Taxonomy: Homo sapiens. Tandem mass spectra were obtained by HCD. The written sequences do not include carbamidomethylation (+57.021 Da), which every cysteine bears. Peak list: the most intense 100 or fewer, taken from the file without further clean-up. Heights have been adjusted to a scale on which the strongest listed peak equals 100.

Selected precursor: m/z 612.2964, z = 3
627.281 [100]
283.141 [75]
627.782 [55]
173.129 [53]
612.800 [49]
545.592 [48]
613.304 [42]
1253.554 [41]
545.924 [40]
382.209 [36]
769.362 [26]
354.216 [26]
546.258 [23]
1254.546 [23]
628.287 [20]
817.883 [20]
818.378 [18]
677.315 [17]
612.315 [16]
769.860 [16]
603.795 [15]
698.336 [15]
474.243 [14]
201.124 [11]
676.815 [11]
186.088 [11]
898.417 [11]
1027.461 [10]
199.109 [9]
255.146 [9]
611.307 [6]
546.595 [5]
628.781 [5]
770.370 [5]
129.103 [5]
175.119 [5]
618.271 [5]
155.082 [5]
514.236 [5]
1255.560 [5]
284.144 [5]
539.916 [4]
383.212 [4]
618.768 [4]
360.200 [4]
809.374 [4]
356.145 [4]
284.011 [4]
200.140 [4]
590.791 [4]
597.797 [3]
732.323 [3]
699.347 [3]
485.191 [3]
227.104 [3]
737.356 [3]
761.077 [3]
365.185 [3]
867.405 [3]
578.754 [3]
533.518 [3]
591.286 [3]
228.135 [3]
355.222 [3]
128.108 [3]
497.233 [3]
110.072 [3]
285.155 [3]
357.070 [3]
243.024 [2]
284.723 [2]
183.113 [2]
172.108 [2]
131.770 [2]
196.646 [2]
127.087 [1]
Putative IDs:
#1 TVPGQVPEEEASHNGQR | secure, 99%
Modifications: none | Theoretical neutral mass: 1833.8606 Da | Error: +3.7 ppm | Bond coverage: 10 of 16 | Taxon: Homo sapiens | Measured neutral mass: 1833.867 Da | Stretches of unproven order: T1-V2, P3-Q5, E10-A11, S12-H13, G15-Q16
Peak assignments: y_11++ 627.28; int(PGQ) 283.14; y_11++ 13C 627.78; a_2 173.13; y_15+++ 545.59; y_11 1253.55; y_15+++ 13C 545.92; int(VPGQ) 382.21; y_15+++ 13C2 546.26; y_11++ 13C2 628.29; y_15++ 817.88; y_15++ 13C 818.38; y_12++ 13C 677.32; y_6 698.34; y_4 474.24; b_2 201.12; y_12++ 676.82; int(GQ) 186.09; y_8 898.42; y_9 1027.46; int(PE-CO) 199.11; y_15+++ 13C3 546.60; y_1 175.12; y_11-H2O++ 618.27; int(PG) 155.08; y_9++ 514.24; int(PGQ) 13C 284.14; int(VPGQ) 13C 383.21; y_11-H2O++ 13C 618.77; y_3 360.20; y_15-NH3++ 809.37; int(PEE) 356.15; int(QV-CO) 200.14; int(PEEE) 485.19; int(PE) 227.10; y_10++ 578.75; int(QV) 228.14; H immonium 110.07; int(GQV) 285.16; b_2-H2O 183.11; int(PG-CO) 127.09